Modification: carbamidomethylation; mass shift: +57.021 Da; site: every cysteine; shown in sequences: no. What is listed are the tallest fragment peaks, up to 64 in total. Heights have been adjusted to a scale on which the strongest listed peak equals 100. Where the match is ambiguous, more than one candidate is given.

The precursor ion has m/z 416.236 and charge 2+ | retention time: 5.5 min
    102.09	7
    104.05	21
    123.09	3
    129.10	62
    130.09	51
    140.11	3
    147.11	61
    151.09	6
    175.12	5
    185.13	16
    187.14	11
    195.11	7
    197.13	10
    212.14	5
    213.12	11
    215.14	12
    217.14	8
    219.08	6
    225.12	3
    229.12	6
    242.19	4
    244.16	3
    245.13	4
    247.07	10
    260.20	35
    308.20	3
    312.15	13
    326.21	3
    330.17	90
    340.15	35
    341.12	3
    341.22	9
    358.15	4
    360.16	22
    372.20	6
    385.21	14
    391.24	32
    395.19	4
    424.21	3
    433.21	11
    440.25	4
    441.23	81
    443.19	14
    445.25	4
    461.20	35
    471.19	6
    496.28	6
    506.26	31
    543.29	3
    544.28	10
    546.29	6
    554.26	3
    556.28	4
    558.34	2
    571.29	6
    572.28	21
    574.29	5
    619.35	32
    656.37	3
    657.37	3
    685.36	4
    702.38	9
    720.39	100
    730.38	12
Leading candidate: TPELMIK
P(correct): 0.60
Measured neutral mass: 830.457 Da
Labelled peaks: 147.11 y1; 260.20 y2; 391.24 y3; 441.23 b4; 572.28 b5; 685.36 b6; 129.10 y1-H2O; 130.09 y1-NH3; 242.19 y2-H2O; 554.26 b5-H2O; 544.28 a5; 104.05 imm(M)

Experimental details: The proteins had been digested by trypsin. What were the spectra measured on? Orbitrap Fusion Lumos.